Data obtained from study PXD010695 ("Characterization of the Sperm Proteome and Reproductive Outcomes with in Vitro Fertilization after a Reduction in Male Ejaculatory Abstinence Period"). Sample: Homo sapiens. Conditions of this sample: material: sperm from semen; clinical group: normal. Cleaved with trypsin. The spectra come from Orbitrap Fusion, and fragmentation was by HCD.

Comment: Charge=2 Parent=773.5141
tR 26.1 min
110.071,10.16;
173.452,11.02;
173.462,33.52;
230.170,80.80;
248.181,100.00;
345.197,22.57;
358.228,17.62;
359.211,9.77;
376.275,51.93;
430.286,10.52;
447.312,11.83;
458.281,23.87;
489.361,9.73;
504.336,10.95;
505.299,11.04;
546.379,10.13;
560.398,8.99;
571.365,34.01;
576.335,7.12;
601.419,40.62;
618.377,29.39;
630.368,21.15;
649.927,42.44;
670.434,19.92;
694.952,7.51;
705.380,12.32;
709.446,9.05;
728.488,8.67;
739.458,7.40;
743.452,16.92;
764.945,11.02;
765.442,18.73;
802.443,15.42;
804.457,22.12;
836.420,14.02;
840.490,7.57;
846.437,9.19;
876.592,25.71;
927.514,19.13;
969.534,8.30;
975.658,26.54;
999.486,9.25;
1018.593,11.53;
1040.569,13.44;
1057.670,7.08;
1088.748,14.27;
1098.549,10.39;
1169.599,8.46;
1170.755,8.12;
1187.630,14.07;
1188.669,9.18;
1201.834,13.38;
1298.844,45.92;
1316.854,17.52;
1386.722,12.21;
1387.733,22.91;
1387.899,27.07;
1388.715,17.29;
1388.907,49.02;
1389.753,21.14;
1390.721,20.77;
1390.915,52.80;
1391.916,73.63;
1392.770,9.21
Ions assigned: y(1) +K(+229.16) 376.275; y(4) +LEK(+229.16) 975.658; y(5) +L 1088.748; y(6) +I 1201.834; y(6)(2+) 601.419; b(1) +(+229.16)-D 345.197; b(2) +I 458.281; b(3) +L 571.365; b(6) +LEK(+229.16) 1170.755; a(2) 430.286; whole tag 230.170
Candidate: (+229.16)-DILLEK(+229.16)K(+229.16) (0.70) or none of these (0.30)
Neutral mass: 1545.014 Da
Likely co-fragmented peptide: (+229.16)-QFAEMYVAK(+229.16), charge 2, m/z 772.93; its peaks: y(2) 447.312; b(2) 505.299; y(3) 546.379; b(3) 576.335; b(4) 705.380; y(4) 709.446; b(5) 836.420; y(5) 840.490; y(6) 969.534; b(6) 999.486; y(7) 1040.569; b(7) 1098.549; y(8) 1187.630